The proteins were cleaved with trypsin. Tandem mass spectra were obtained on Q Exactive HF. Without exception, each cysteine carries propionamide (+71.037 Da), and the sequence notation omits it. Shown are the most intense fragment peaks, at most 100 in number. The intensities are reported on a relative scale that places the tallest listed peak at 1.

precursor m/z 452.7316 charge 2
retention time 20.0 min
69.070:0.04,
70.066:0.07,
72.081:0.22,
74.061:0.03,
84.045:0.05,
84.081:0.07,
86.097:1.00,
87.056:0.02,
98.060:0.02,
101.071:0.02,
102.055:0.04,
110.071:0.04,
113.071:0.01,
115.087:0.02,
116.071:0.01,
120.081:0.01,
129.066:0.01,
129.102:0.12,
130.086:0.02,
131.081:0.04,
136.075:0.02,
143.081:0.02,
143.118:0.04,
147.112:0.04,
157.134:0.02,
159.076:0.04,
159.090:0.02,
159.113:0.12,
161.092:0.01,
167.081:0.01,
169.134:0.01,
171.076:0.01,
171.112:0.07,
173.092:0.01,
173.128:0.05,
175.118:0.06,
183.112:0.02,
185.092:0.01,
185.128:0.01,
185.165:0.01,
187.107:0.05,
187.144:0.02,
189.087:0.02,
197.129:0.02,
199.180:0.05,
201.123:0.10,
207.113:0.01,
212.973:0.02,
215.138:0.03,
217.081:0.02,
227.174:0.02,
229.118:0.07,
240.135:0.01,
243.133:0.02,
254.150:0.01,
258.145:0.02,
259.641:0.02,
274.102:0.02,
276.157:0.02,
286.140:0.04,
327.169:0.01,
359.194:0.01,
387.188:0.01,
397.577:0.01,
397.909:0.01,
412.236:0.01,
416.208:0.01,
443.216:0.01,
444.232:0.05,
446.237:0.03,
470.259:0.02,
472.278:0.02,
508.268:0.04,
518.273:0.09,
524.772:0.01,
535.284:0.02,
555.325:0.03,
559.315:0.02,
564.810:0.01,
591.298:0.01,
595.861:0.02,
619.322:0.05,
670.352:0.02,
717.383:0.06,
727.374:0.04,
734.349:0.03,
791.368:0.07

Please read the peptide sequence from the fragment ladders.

The precursor has m/z 452.7316 and charge 2+, which gives a neutral mass of 903.449 Da.

For the y series, read from the C-terminus and start from water plus a proton (19.018):
y1 175.118: +156.100 = R
y? 518.273: +343.155 = a gap, left open
y? 619.322: +101.049 = T
y? 734.349: +115.027 = D
y? 791.368: +57.019 = G
Remaining mass between the last y ion and MH+: 113.09 = L/I

With a proton (1.007) as the starting point, the b ladder from the N-terminus reads:
b2 171.112: +170.105 = perhaps A + V, or G + L/I (order unknown)
b3 286.140: +115.028 = D
b4 387.188: +101.048 = T

Putting the steps together: LGDT<343.155>R. This is not a full sequence. L is written for L/I.

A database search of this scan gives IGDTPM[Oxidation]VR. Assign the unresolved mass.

Gap 343.155 -> PM[Oxidation]V (343.157)
Peptide mass: 903.448 Da (calculated).

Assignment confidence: firm, 99%
Peak assignments:
70.066,imm. P
72.081,imm. V
74.061,imm. T
86.097,imm. L/I
143.118,a2
171.112,b2
175.118,y1
189.087,DT-CO internal
217.081,DT internal
258.145,a3
259.641,y4^2
274.102,GDT internal
286.140,b3
359.194,a4
387.188,b4
518.273,y4
555.325,y5-CH4SO
619.322,y5
670.352,y6-CH4SO
727.374,y7-CH4SO
734.349,y6
791.368,y7